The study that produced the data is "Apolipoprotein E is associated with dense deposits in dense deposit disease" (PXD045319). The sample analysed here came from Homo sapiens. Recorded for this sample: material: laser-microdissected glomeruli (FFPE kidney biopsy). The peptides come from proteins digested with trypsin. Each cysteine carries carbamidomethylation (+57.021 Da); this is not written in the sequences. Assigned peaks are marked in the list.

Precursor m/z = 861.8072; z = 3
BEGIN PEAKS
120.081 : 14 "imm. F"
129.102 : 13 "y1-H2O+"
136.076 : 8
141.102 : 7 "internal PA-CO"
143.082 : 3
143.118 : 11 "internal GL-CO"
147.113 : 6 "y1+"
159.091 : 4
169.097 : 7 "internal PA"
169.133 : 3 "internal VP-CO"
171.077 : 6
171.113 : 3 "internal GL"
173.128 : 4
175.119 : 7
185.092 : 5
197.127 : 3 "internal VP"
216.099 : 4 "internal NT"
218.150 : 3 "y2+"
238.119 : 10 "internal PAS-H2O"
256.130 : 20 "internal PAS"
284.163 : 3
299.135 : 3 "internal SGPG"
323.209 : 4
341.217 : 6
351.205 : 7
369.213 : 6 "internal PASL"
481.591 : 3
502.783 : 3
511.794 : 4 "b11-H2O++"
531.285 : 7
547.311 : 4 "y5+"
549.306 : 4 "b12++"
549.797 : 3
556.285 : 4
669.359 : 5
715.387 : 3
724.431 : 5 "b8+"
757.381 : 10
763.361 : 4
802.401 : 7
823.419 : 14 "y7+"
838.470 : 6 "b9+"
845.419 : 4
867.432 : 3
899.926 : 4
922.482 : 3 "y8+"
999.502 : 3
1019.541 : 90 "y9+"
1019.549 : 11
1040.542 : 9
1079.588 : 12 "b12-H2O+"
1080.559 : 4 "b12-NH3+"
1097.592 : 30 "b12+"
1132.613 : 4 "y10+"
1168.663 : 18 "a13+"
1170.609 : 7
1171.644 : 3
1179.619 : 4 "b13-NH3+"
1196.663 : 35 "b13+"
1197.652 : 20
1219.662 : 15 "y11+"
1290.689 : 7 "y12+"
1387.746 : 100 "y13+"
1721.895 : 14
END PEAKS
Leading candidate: VK(+14.02)ASGPGLNTTGVPASLPVEFTIDAK
How sure: medium
Measured neutral mass: 2582.400 Da